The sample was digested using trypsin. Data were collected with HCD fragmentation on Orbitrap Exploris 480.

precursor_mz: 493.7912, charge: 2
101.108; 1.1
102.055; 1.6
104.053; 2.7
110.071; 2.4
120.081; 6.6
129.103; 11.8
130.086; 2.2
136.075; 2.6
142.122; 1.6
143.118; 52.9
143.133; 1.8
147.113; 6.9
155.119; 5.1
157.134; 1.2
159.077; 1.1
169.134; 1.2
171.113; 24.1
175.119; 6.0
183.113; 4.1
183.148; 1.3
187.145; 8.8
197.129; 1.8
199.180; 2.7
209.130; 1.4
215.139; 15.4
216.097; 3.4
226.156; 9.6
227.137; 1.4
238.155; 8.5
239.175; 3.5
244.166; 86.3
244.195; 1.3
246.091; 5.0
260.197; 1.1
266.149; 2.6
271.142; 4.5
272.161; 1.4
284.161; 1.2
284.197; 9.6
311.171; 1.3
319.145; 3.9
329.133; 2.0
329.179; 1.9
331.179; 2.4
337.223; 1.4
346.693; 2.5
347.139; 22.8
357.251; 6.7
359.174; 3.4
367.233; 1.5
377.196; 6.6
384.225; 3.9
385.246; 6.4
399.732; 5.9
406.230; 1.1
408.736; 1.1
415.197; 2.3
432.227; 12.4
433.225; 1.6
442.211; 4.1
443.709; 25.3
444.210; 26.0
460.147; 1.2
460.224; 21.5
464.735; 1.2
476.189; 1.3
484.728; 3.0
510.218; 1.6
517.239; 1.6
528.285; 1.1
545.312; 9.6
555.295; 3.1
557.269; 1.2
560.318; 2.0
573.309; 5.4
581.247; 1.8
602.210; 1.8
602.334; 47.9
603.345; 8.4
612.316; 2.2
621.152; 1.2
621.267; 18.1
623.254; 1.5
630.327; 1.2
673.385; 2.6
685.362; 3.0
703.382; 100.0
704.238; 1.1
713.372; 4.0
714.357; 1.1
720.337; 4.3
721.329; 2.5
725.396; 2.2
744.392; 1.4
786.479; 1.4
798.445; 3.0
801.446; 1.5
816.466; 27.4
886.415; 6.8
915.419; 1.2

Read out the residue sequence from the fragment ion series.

In neutral form, the 2+ precursor at m/z 493.7912 has a mass of 985.568 Da.

For the y series, read from the C-terminus and start from water plus a proton (19.018):
y1 147.113: +128.095 = K
y2 244.166: +97.053 = P
y3 357.251: +113.085 = L/I
y5 545.312: +188.061 = a gap that could be G + M, or S + T
y6 602.334: +57.022 = G
y7 703.382: +101.048 = T
y8 816.466: +113.084 = L/I
Subtract the last y ion from the whole peptide (MH+): 170.11 = a gap that could be A + V, or G + L/I

b series, read from the N-terminus, beginning at a proton (1.007):
b2 171.113: +170.106 = a gap that could be A + V, or G + L/I
b3 284.197: +113.084 = L/I
b4 385.246: +101.049 = T
b? 630.327: +245.081 = a gap that could be M + N
Mass difference, last b ion to MH+ minus H2O: 338.24 = a gap, not read here

What the steps support is <gap 170.106>LTG<gap 188.061>LPK; they leave the rest open. L is written for L/I.

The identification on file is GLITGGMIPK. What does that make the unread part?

170.106: GL, 170.106 by calculation
188.061: GM, 188.062 by calculation
Whole peptide: calculated 985.563 Da, measured 985.568.

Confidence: 99%
Marked peaks:
147.113 → y1
244.166 → y2
357.251 → y3
545.312 → y5
602.334 → y6
703.382 → y7
816.466 → y8
408.736 → y8++
171.113 → b2
284.197 → b3
385.246 → b4
630.327 → b7
129.103 → y1-H2O
130.086 → y1-NH3
226.156 → y2-H2O
227.137 → y2-NH3
528.285 → y5-NH3
399.732 → y8-H2O++
367.233 → b4-H2O
612.316 → b7-H2O
725.396 → b8-H2O
143.118 → a2
159.077 → int(TG)
187.145 → int(IT-CO)
197.129 → int(IT-H2O)
215.139 → int(IT)
216.097 → int(TGG)
246.091 → int(GGM)
272.161 → int(ITG)
347.139 → int(TGGM)
359.174 → int(GGMI)
101.108 → Imm-K
104.053 → Imm-M